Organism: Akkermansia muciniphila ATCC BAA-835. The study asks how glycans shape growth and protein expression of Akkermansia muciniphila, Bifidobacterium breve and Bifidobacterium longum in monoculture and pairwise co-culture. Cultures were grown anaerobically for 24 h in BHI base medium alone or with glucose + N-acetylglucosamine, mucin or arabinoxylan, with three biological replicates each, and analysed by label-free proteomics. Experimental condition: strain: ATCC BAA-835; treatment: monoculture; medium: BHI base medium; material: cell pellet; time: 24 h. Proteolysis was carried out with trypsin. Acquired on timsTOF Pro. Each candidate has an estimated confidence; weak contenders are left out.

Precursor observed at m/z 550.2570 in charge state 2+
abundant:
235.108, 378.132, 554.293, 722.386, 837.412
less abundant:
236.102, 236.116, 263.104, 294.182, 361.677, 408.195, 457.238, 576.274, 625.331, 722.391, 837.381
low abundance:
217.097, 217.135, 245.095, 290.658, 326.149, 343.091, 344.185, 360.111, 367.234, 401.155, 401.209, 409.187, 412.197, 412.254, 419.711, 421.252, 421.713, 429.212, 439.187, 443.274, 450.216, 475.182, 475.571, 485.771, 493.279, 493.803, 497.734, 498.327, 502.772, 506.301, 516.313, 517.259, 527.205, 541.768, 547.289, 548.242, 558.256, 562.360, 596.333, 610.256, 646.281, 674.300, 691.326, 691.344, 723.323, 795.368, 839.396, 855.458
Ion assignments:
mz,ion
235.108,a2
245.095,b2-H2O
263.104,b2
294.182,y2
378.132,b3
429.212,int. PAPY
457.238,y3
475.182,b4
554.293,y4
625.331,y5
722.386,y6
837.412,y7
First choice: DFDPAPYFK
Match confidence: confident
Modifications: none
Chemical formula: C54H70N10O15
Bond coverage: 6 of 8
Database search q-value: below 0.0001
Source protein: 3-oxoacyl-[acyl-carrier-protein] synthase 2 (Amuc_1327, B2UKM8)
Location: 56-64